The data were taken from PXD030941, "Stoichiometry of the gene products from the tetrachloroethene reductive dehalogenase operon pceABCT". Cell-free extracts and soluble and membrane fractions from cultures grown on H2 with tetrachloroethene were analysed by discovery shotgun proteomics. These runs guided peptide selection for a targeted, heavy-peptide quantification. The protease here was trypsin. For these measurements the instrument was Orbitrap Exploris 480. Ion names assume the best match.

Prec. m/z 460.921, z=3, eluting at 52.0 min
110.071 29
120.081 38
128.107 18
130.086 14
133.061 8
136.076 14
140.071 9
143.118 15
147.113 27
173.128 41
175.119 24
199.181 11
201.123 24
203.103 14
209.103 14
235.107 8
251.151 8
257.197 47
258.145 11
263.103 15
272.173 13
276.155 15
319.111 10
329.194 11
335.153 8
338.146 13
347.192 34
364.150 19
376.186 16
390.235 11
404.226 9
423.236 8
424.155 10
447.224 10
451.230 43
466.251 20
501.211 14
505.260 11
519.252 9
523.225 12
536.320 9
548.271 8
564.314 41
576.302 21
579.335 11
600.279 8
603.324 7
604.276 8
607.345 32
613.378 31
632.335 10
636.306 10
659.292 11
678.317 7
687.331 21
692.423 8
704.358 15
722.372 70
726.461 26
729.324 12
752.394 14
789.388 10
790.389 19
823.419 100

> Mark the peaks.
m/z 147.11: y1 +K
m/z 390.24: y4 +GSV
m/z 505.26: y5 +D
m/z 576.30: y6 +A
m/z 704.36: y7 +Q
m/z 209.10: b2 +HA
m/z 338.15: b3 +E
m/z 451.23: b4 +L
m/z 564.31: b5 +L
m/z 130.09: y1-NH3
m/z 687.33: y7-NH3
m/z 423.24: a4
m/z 536.32: a5
m/z 110.07: imm(H)

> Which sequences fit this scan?
HAELLLQADGSVK
Confidence: 99%

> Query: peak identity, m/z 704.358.
m/z 704.358 corresponds to y7, i.e. the last 7 residues (QADGSVK), charge 1+.

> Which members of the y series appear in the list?
y1, y4, y5, y6 and y7.